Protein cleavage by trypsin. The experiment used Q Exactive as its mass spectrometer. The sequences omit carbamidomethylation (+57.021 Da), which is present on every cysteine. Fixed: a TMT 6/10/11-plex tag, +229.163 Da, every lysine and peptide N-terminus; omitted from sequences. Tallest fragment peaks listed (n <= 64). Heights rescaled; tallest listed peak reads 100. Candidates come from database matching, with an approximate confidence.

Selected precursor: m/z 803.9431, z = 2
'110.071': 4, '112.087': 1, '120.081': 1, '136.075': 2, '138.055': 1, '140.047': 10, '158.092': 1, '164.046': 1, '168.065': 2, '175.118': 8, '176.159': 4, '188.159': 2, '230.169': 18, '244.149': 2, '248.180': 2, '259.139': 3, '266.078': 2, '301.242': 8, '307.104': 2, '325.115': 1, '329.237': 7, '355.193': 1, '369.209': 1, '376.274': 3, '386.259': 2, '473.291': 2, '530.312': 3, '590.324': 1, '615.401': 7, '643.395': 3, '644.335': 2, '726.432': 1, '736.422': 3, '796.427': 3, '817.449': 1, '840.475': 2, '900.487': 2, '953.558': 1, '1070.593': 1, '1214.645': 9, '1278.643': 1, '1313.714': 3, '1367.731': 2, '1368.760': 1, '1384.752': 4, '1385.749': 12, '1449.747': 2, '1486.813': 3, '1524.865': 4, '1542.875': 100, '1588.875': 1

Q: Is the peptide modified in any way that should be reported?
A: Yes. To be listed: oxidation on M6.

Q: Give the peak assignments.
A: y1 +R = 175.118, y6 = 590.324, y8 +NL = 817.449, y13 = 1278.643, b1 +V = 329.237, b2 +G = 386.259, b3 +S = 473.291, b4 +G = 530.312, b5 +I = 643.395, y1-NH3 = 158.092, y2-NH3 = 259.139, y9-CH4SO = 900.487, y11-CH4SO = 1070.593, y13-CH4SO = 1214.645, b6-CH4SO = 726.432, b7-CH4SO = 840.475, b8-CH4SO = 953.558, b12-H2O = 1313.714, b13-CH4SO = 1368.760, a1 = 301.242, a5 = 615.401, Imm-R-NH3 = 112.087, intact tag = 230.169

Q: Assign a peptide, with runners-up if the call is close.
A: VGSGIM[+15.9949]NLGGSLTR
ID confidence: very high, 99%
Could also be: n/a

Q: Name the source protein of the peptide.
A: F-actin-capping protein subunit beta (capZ beta, I2G9C9), residues 182 to 195 (other genes whose proteins hold it: 1).

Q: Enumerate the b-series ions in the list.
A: b1, b2, b3, b4 and b5.